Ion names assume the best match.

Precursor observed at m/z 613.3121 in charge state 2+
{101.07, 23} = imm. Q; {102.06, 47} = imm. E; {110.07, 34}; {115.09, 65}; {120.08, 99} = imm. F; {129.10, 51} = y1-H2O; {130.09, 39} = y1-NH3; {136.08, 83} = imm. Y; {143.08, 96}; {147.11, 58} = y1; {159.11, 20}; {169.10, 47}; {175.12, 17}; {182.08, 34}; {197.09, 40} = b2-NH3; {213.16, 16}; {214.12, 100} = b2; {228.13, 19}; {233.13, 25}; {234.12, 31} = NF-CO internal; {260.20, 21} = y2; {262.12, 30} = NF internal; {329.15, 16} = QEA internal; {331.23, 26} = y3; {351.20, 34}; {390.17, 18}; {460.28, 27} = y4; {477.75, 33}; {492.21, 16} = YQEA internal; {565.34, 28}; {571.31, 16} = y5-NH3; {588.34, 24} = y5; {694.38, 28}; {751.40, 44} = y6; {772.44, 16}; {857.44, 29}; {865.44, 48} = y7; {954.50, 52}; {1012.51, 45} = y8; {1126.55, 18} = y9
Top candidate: VNFNYQEALK, probability 0.99
Formula: C56H84N14O17
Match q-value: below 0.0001

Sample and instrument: Sample from Drosophila melanogaster. Proteolysis was carried out with trypsin. Instrument = Q Exactive; fragmentation = HCD.